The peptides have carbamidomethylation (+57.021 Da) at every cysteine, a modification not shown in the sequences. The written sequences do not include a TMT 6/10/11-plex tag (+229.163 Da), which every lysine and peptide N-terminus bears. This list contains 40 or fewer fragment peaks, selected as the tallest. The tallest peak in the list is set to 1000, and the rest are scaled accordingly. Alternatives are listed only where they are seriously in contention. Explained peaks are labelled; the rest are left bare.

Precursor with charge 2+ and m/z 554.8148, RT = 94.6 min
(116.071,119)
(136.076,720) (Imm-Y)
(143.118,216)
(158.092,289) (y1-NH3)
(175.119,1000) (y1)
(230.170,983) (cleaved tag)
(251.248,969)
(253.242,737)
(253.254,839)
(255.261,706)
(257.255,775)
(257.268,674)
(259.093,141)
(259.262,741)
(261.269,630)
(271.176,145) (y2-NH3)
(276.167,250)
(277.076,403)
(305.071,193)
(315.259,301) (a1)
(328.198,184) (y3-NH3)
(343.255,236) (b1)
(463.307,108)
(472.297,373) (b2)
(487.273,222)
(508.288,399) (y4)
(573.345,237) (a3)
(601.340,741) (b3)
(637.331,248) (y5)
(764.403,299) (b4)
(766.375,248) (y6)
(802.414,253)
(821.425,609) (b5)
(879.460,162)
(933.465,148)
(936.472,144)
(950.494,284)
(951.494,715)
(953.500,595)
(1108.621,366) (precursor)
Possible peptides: {"IEEYGIR": "near certain"}
Calculated monoisotopic mass: 1107.6127 Da | Mass error: +2.1 ppm | Explained intensity: 42% | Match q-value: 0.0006 | Residues the ladder does not order: none

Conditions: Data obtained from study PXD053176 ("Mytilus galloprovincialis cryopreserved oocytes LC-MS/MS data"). Organism of origin: Mytilus galloprovincialis. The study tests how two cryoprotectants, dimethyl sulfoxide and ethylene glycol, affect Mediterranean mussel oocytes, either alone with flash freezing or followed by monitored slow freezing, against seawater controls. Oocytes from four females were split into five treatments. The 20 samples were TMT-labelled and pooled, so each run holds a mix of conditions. Sample details: material: oocytes; multiplexed conditions: seawater control, DMSO 1.5 M, ethylene glycol 1.5 M, each cryoprotectant with flash freezing or monitored slow freezing; fraction: 2. Enzyme used for proteolysis: trypsin. The instrument was LTQ Orbitrap Elite.